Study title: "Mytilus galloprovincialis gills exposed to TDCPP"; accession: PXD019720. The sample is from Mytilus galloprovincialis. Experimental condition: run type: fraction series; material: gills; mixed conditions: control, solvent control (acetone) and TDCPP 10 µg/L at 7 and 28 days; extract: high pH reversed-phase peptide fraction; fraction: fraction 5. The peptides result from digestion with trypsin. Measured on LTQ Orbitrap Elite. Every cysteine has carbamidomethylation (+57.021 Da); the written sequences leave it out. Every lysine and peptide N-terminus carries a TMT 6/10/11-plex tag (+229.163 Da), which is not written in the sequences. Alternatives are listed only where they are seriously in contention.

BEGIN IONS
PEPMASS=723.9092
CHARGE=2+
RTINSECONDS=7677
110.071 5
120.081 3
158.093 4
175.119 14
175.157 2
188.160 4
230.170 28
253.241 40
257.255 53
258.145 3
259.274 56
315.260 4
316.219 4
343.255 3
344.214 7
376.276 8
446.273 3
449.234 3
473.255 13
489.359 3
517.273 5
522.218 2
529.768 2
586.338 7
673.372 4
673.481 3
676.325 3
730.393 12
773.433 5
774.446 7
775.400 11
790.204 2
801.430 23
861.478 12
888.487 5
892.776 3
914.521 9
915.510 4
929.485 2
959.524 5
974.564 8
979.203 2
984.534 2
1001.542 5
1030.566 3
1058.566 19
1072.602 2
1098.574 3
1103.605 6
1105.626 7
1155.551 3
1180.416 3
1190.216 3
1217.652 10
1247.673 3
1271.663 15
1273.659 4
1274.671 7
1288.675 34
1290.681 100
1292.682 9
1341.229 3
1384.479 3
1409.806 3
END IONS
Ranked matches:
- NELSGALSGLTR, probability 0.99
Modifications: only the fixed ones
Chemical formula: C58[13C]4H108N17[15N]O21
Mass error: -0.2 ppm
Bond coverage: 10 of 11
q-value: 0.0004
Protein's organism: Mytilus galloprovincialis
Residues the ladder does not order: L10-T11
Assignments: 158.093 = y1-NH3 | 175.119 = y1 | 230.170 = tag ion | 258.145 = int LSG | 316.219 = a1 | 344.214 = b1 | 446.273 = y4 | 473.255 = b2 | 586.338 = b3 | 673.372 = b4 | 730.393 = b5 | 773.433 = a6 | 774.446 = y8 | 801.430 = b6 | 861.478 = y9 | 914.521 = b7 | 974.564 = y10 | 1001.542 = b8 | 1030.566 = a9 | 1058.566 = b9 | 1103.605 = y11